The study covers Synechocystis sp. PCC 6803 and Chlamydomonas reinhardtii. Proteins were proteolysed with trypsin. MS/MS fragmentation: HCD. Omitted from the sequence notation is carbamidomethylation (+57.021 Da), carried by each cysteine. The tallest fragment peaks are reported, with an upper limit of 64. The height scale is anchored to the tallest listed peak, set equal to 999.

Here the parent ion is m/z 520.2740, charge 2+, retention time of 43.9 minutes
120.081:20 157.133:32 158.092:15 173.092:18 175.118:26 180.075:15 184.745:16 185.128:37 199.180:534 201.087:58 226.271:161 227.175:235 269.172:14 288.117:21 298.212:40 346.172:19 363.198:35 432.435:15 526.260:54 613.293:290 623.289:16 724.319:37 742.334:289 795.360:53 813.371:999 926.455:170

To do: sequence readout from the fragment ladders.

The precursor at m/z 520.2740, charge 2+, has a neutral mass of 1038.533 Da.

For the y series, read from the C-terminus and start from water plus a proton (19.018):
y1 175.118: +156.100 = R
y3 363.198: +188.080 = a gap consistent with G + M, or S + T
y4 526.260: +163.062 = Y
y5 613.293: +87.033 = S
y6 742.334: +129.041 = E
y7 813.371: +71.037 = A
y8 926.455: +113.084 = L/I
Last y ion to MH+: 113.09 = L/I

b ions, from the N-terminus, starting at a proton (1.007):
b2 227.175: +226.168 = a gap consistent with L/I + L/I
b3 298.212: +71.037 = A

That gives LLAESY(188.080 Da)R; these steps do not settle the rest. L stands for leucine or isoleucine, which have the same mass.

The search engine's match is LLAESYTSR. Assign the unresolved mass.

188.080 = TS (calculated 188.080)
Its calculated mass is 1038.535 Da, and the precursor gives 1038.533.

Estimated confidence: 0.99
Ion assignments:
LA-CO internal 157.133
y1-NH3 158.092
AE-CO internal 173.092
y1 175.118
LA internal 185.128
a2 199.180
AE internal 201.087
b2 227.175
AES internal 288.117
b3 298.212
y3-NH3 346.172
y3 363.198
y4 526.260
y5 613.293
y6-H2O 724.319
y6 742.334
y7-H2O 795.360
y7 813.371
y8 926.455